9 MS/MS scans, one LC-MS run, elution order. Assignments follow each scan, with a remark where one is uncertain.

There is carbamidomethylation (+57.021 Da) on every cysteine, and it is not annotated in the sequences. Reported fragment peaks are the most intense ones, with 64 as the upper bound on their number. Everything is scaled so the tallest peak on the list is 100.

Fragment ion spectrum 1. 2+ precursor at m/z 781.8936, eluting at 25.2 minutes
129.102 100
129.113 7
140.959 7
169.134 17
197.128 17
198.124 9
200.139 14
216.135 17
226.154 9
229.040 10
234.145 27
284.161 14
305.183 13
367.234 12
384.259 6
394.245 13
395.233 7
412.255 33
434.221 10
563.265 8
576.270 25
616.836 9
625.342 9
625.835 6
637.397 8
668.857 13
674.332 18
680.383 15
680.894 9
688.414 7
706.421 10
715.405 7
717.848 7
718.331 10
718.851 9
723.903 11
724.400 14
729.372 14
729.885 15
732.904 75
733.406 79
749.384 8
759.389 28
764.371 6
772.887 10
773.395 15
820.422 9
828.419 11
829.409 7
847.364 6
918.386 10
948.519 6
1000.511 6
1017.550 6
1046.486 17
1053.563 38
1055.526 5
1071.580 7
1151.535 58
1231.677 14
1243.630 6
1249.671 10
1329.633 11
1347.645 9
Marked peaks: 733.406 (parent-98^2 M+1), 732.904 (parent-98^2), 1151.535 (y10), 1053.563 (y10-98), 412.255 (b4), 759.389 (y7), 234.145 (y2), 576.270 (y10^2), 674.332 (y12^2), 216.135 (b2), 197.128 (int(PV)), 169.134 (int(PV-28)), 680.383 (b13-98^2), 773.395 (parent-18^2 M+1), 729.372 (b13^2), 200.139 (int(AK)), 1231.677 (b12-98), 284.161 (int(SPV)), 305.183 (y3), 394.245 (b4-18), 668.857 (y13-98^2), 828.419 (y8-98), 1329.633 (b12), 706.421 (b7-98), 772.887 (parent-18^2), 434.221 (y4), 1249.671 (y12-98), 198.124 (b2-18), 1347.645 (y12), 226.154 (int(PK)), 625.342 (y12-98^2), 637.397 (b6), 563.265 (y5), 395.233 (b4-17), 717.848 (y13^2), 384.259 (a4), 1000.511 (b9)
Plausible peptides:
  KSPVPKS[+79.9663]PVEEAKS (high, 99%)
Elemental formula: C65H112N17O25P; Error: -1.7 ppm; Backbone bonds with an ion: 10 of 13

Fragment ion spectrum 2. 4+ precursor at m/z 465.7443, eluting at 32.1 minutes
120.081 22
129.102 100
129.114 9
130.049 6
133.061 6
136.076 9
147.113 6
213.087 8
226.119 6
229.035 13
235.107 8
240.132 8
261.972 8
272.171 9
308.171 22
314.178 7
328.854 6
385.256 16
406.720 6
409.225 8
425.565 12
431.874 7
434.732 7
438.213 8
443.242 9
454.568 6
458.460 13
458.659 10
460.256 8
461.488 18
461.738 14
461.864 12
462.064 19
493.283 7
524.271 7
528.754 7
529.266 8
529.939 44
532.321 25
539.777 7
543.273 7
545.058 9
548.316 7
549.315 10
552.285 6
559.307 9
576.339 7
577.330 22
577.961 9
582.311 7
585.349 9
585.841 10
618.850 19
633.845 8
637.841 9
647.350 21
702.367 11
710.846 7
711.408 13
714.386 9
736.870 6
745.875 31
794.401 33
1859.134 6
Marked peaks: 529.939 (y13^3), 794.401 (y13^2), 745.875 (y12^2), 532.321 (y4), 120.081 (F immonium), 647.350 (y5), 461.488 (parent-17^4), 385.256 (y3), 461.738 (parent-17^4 M+1), 425.565 (y10^3), 702.367 (y11^2), 272.171 (y2), 637.841 (y10^2), 129.114 (R immonium), 577.961 (y15^3), 543.273 (b10^2), 582.311 (b15^3), 736.870 (y12-18^2)
Plausible peptides:
  KGSPSEVREN[+0.9840]KDFIRP (fairly high, 95%)
Elemental formula: C80H130N24O27; Error: -3.0 ppm; Backbone bonds with an ion: 11 of 15

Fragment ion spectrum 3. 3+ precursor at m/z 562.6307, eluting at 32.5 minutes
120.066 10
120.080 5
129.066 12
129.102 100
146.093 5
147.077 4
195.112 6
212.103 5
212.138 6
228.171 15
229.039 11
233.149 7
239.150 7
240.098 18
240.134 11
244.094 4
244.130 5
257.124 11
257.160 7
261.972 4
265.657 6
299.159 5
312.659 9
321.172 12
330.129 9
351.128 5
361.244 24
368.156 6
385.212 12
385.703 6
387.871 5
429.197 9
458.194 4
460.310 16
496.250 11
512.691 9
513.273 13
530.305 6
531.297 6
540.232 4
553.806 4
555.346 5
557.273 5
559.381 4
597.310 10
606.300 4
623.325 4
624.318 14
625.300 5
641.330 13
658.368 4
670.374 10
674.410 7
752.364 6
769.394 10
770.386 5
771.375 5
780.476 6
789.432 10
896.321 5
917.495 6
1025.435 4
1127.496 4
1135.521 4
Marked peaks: 361.244 (y3), 460.310 (y4), 624.318 (b5-17), 641.330 (b5), 513.273 (b4), 385.212 (b3), 321.172 (b5^2), 240.134 (b2-17), 496.250 (b4-17), 789.432 (y7), 120.066 (y1), 769.394 (b6), 312.659 (b5-17^2), 429.197 (int(N[+0.9840]DVV)), 330.129 (int(N[+0.9840]DV)), 239.150 (b2-18), 233.149 (y2), 674.410 (y6), 257.160 (b2), 752.364 (b6-17), 917.495 (y8), 770.386 (y13-18^2), 120.080 (b2-18^2), 559.381 (y5), 1127.496 (b9), 623.325 (b5-18)
Plausible peptides:
  KQQQQQQN[+0.9840]DVVKLT (high, 98%)
Elemental formula: C70H120N22O26; Error: -2.5 ppm; Backbone bonds with an ion: 12 of 13

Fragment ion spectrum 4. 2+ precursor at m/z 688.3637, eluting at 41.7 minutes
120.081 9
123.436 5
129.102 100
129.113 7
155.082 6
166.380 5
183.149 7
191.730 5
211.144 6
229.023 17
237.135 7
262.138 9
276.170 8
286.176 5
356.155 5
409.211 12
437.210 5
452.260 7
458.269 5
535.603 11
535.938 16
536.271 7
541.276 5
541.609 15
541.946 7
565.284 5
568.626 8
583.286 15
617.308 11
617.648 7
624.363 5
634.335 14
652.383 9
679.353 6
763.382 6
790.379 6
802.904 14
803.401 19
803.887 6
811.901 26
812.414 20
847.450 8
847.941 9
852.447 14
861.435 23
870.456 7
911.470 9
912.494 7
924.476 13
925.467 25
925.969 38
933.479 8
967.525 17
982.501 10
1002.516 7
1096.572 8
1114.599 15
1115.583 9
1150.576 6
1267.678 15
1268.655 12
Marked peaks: 967.525 (b9), 1114.599 (b10), 924.476 (y8), 409.211 (y3), 120.081 (F immonium), 652.383 (b6), 262.138 (y2), 1096.572 (b10-18), 452.260 (b4), 679.353 (parent-18^2)
Plausible peptides:
  KSVHSLISDFKD (fairly high, 85%)
Elemental formula: C61H98N16O20; Error: -1.1 ppm; Backbone bonds with an ion: 4 of 11

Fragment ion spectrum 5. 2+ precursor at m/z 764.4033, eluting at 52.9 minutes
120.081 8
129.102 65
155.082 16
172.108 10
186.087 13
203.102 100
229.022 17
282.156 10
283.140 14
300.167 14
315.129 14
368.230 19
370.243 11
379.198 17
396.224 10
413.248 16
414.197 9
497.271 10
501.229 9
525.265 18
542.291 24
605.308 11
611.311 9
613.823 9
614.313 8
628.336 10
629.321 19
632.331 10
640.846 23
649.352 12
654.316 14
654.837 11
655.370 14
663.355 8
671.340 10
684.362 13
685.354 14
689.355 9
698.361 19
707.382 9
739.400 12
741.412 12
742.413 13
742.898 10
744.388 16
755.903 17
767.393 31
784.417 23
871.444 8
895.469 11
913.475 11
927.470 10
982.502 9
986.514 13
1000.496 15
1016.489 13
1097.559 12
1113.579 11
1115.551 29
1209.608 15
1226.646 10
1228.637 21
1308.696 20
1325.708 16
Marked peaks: 203.102 (y2), 767.393 (b6-17), 1115.551 (y10), 542.291 (b4), 784.417 (b6), 1228.637 (y11), 1308.696 (b11-17), 698.361 (b12-17^2), 525.265 (b4-17), 413.248 (b3), 1325.708 (b11), 744.388 (y7), 1209.608 (b10-17), 654.316 (b5-17), 283.140 (b2-17), 300.167 (b2), 315.129 (int(GQE)), 186.087 (int(GQ)), 986.514 (y9), 1097.559 (y10-18), 654.837 (b11-17^2), 605.308 (b10-17^2), 396.224 (b3-17), 1226.646 (b10), 671.340 (b5), 172.108 (b1), 282.156 (b2-18), 414.197 (int(GQEV)), 613.823 (b10^2), 663.355 (b11^2)
Plausible peptides:
  [+43.0058]-KQIEELKGQEVSP (fairly high, 90%)
Elemental formula: C65H110N18O24; Error: -1.3 ppm; Backbone bonds with an ion: 8 of 12

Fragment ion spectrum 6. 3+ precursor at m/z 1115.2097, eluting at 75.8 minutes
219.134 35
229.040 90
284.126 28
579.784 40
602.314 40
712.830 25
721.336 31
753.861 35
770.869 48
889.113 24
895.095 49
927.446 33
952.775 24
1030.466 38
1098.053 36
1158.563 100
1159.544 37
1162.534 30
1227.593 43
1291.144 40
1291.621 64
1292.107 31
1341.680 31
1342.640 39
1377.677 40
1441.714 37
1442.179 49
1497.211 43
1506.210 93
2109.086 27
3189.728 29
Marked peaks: 1158.563 (b11), 1291.621 (b24^2), 1442.179 (b27^2), 770.869 (b15^2), 1227.593 (b23^2), 579.784 (b11^2), 1377.677 (b26^2), 602.314 (b6), 219.134 (y2), 927.446 (b18^2), 721.336 (b14^2), 284.126 (int(PEG)), 712.830 (b14-17^2)
Plausible peptides:
  KAATTEPETTQPEGVVVN[+0.9840]GREEEQTAEEILS (medium, 70%)
  KAATTEPETTQPEGVVVNGREEEQTAEEILS isolated at M+1 (very low, 15%)
The extra dalton could be deamidation or an isotope peak.

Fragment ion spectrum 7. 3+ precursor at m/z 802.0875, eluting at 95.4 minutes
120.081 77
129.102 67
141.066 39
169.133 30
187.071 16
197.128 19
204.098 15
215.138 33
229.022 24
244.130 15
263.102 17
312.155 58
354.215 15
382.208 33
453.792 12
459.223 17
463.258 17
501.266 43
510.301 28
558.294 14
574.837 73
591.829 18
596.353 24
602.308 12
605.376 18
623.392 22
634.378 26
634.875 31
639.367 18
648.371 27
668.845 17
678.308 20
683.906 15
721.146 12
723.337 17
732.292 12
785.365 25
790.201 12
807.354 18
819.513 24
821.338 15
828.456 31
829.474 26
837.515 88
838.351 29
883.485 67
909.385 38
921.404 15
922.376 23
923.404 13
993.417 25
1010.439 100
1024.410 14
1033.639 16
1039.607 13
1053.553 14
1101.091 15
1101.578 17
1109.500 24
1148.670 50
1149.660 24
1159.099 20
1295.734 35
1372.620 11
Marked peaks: 1010.439 (y9), 837.515 (b8), 120.081 (F immonium), 574.837 (b11^2), 312.155 (int(PVD)), 1148.670 (b11), 909.385 (y8), 1295.734 (b12), 382.208 (b4), 215.138 (int(IT)), 169.133 (int(PV-28)), 838.351 (y7), 510.301 (b5), 648.371 (b12^2), 993.417 (y9-17), 819.513 (b8-18), 1109.500 (y10), 623.392 (b6), 197.128 (int(PV)), 605.376 (b6-18), 639.367 (b12-18^2), 263.102 (int(DF)), 723.337 (y6), 459.223 (int(PVDF)), 187.071 (y2-17), 1033.639 (b10), 244.130 (int(DK)), 1101.091 (b20^2), 354.215 (b7-17^2), 204.098 (y2), 821.338 (y7-17), 558.294 (int(PVDFV))
Plausible peptides:
  KN[-17.0265]GVKITLPVDFVTADKFDENA (medium, 70%)

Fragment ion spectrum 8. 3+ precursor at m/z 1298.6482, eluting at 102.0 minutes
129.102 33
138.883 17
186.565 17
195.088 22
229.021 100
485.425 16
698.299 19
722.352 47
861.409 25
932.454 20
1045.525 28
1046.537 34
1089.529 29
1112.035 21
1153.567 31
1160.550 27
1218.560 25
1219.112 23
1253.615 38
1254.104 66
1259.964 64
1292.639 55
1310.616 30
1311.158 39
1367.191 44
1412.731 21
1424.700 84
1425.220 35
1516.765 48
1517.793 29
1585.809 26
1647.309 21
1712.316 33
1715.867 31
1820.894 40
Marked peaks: 722.352 (y9), 1253.615 (y25^2), 1046.537 (b9 M+1), 1153.567 (y23^2), 1089.529 (y22^2), 1045.525 (b9), 1160.550 (b10), 1585.809 (b28^2), 861.409 (b7), 1412.731 (b25^2), 932.454 (b8)
Plausible peptides:
  KEVNENFAIDLIAEQPVSEVETRVIACDGGGGALGHP isolated at M+2 (medium, 70%)
  KEVNENFAIDLIAEQ[+0.9840]PVSEVETRVIACDGGGGALGHP isolated at M+1 (very low, 15%)
The extra dalton could be deamidation or an isotope peak.

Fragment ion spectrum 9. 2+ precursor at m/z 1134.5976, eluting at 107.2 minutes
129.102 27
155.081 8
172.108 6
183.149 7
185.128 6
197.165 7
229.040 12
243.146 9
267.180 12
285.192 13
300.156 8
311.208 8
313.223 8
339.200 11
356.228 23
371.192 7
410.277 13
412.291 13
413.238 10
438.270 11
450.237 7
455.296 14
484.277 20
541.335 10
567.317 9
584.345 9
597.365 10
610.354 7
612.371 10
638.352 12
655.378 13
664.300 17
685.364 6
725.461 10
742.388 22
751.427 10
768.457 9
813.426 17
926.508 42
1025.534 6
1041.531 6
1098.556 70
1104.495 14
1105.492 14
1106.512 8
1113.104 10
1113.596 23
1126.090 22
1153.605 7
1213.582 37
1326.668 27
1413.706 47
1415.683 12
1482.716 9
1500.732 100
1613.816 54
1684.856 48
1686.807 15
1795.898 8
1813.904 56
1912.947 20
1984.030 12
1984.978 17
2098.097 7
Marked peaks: 1500.732 (y14), 1098.556 (y10), 1813.904 (y17), 1613.816 (y15), 1684.856 (y16), 1413.706 (y13), 926.508 (y8), 1213.582 (y11), 1326.668 (y12), 356.228 (b3), 1126.090 (parent-17^2), 742.388 (y6), 1912.947 (y18), 813.426 (y7), 455.296 (b4), 655.378 (b6), 285.192 (b2), 638.352 (b6-17), 267.180 (b2-18), 339.200 (b3-17), 438.270 (b4-17), 751.427 (b7-17), 413.238 (int(LAVE)), 768.457 (b7), 1482.716 (y14-18), 567.317 (b5-17), 584.345 (b5), 1795.898 (y17-18), 300.156 (int(AVE)), 1153.605 (b11-17), 371.192 (int(AVEA)), 685.364 (y5), 172.108 (b1), 185.128 (y2-18), 1041.531 (y9)
Plausible peptides:
  [+43.0058]-KLAVEALSSLDGDLAGRYYAL (fairly high, 90%)
Elemental formula: C101H162N26O33; Error: +0.4 ppm; Backbone bonds with an ion: 16 of 20

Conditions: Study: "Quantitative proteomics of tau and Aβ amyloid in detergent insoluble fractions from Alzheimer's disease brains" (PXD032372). organism=Homo sapiens. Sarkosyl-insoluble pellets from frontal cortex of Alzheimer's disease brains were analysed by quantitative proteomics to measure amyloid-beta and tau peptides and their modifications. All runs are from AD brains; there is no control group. The proteins were cleaved with Lys-N. Note that the data were acquired on Orbitrap Eclipse with HCD fragmentation.